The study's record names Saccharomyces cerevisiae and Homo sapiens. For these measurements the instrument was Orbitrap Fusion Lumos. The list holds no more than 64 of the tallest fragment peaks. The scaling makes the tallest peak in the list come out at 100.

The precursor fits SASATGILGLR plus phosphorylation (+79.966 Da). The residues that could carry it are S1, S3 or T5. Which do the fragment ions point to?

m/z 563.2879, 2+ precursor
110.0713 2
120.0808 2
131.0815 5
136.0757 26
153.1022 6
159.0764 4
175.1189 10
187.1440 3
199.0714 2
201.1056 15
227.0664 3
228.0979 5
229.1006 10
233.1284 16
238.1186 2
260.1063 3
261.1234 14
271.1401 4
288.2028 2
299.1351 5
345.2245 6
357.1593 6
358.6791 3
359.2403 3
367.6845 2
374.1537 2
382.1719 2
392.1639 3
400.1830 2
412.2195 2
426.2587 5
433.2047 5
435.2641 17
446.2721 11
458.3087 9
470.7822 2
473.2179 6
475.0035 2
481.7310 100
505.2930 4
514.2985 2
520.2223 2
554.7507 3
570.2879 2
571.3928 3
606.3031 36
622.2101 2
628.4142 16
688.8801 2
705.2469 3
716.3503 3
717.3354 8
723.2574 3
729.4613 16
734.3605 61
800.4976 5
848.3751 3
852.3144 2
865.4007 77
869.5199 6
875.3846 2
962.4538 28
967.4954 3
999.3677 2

Modification site S3, peptide SAS(+79.97)ATGILGLR. Putting the modification on S3 matches b2 at 159.0764 and y9 at 967.4954; putting it on S1 does not. The modification must be on S3, not on T5, to fit y7 at 729.4613 and y8 at 800.4976.

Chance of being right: 99%
Ion assignments: y1 (175.1189); y2 (288.2028); y3 (345.2245); y4 (458.3087); y5 (571.3928); y6 (628.4142); y7 (729.4613); y8 (800.4976); y9 (967.4954); b2 (159.0764); y9-H3PO4 (869.5199); y9-H3PO4²⁺ (435.2641); y10-H3PO4²⁺ (470.7822); b3-H3PO4 (228.0979); b4-H3PO4 (299.1351); b5-H3PO4 (400.1830); b7-H3PO4 (570.2879); a2 (131.0815); p-H3PO4²⁺ (514.2985)